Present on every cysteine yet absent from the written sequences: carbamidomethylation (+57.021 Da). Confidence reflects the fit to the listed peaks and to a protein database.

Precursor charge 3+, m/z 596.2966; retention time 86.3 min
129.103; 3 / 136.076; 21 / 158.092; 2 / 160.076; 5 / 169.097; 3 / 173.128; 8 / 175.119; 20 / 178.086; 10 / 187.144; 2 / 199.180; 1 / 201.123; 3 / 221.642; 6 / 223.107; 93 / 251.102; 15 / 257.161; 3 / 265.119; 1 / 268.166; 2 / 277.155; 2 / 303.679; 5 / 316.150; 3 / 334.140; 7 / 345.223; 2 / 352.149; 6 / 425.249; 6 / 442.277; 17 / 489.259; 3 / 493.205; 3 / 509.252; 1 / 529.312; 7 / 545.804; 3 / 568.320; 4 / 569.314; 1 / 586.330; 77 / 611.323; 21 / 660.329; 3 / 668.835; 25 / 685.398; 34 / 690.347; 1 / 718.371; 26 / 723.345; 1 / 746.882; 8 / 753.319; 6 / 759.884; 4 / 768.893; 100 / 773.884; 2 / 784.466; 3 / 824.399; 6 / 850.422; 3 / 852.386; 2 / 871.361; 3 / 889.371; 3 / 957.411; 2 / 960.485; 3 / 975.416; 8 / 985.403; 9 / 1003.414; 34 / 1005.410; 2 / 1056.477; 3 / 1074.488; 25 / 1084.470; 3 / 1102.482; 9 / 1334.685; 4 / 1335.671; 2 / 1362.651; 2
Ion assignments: -
Plausible peptides: unidentified

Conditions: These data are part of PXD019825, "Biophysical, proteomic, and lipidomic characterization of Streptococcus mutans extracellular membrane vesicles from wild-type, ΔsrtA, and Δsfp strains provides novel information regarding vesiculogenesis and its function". Species sampled: Streptococcus mutans serotype C. Sample details: material: cytoplasmic membrane; medium: Terleckyj defined medium; genotype: wild type. Proteins were digested with trypsin. The instrument was Q Exactive HF.